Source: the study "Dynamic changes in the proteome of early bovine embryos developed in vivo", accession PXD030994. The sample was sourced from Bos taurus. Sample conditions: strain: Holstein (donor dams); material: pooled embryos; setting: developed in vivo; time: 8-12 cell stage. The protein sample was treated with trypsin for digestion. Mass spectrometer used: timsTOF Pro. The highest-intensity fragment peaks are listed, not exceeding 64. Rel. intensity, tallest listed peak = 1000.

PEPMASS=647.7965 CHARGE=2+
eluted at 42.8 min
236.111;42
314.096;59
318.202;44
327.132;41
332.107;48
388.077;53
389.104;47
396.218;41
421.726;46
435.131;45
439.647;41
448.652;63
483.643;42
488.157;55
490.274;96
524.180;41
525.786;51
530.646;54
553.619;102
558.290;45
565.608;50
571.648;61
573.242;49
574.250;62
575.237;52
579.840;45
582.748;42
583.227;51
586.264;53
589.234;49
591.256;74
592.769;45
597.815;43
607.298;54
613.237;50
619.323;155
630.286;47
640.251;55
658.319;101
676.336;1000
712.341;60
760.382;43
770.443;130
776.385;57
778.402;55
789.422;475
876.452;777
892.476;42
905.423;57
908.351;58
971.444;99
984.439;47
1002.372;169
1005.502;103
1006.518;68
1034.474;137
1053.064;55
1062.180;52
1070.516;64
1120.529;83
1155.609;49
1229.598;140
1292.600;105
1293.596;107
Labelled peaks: y4 (490.274) | y5 +E (619.323) | y6 +G (676.336) | y7 +L (789.422) | y8 +S (876.452) | y9 +E (1005.502) | y10 +D (1120.529) | y6-H2O (658.319) | b5-H2O (488.157) | int. SDE-H2O (314.096) | int. SDE (332.107)
Candidate: SSDESLGEMALR
Reliability: very strong, 99%
Modifications: none
Elemental formula: C51H87N15O22S
Mass error: -6.7 ppm
From protein: Cyclin-G1 (CCNI2, E1BC90)
Residues: 25-36
Taxon: Bos taurus
Precursor neutral mass: 1293.578 Da
Residues the ladder does not order: M9-R12